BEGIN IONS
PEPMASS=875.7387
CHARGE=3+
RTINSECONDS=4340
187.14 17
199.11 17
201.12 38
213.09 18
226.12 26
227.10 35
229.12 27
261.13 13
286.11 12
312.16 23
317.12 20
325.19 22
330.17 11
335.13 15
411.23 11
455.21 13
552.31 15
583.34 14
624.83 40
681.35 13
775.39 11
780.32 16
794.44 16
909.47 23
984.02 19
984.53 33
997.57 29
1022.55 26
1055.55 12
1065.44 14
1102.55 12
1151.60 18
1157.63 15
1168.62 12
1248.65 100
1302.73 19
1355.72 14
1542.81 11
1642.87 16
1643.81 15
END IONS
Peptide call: IM(ox)QDFESDTFFPEIDLEK(gg)YK (0.95)
PTMs: oxidation on M2 and a diglycine remnant of ubiquitin on K18
Molecular formula: C119H173N25O40S
Theoretical neutral mass: 2624.1992 Da
Mass error: -1.9 ppm
Cleavages seen: 9 of 19
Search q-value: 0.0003
Protein: Dihydrofolate reductase (DHFR, P00374)
Species: Homo sapiens
Order not fixed by the main ion series: I1-M2, Q3-E6, S7-F11, K18-K20
Assignments:
- 1248.65: y9
- 624.83: y9²⁺
- 1022.55: y7
- 909.47: y6
- 325.19: b3-CH4SO
- 1151.60: y8
- 794.44: y5
- 780.32: b6
- 552.31: y3
- 681.35: y4
- 261.13: b2
- 455.21: internal PEID

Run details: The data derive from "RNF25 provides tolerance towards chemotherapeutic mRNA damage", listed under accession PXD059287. Species of origin: Homo sapiens. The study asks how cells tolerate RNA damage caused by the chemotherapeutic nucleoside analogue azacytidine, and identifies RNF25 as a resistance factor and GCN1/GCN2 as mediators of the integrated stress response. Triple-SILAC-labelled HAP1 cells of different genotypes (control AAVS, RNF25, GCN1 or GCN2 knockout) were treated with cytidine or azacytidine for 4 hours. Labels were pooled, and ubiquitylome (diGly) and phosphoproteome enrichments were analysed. Sample details: strain: HAP1; material: cells; dose: 5 µM; time: 4 hours; extract: diGly (ubiquitin remnant) peptide enrichment. Digestion enzyme: trypsin. How were the spectra acquired? On Q Exactive Plus, using HCD.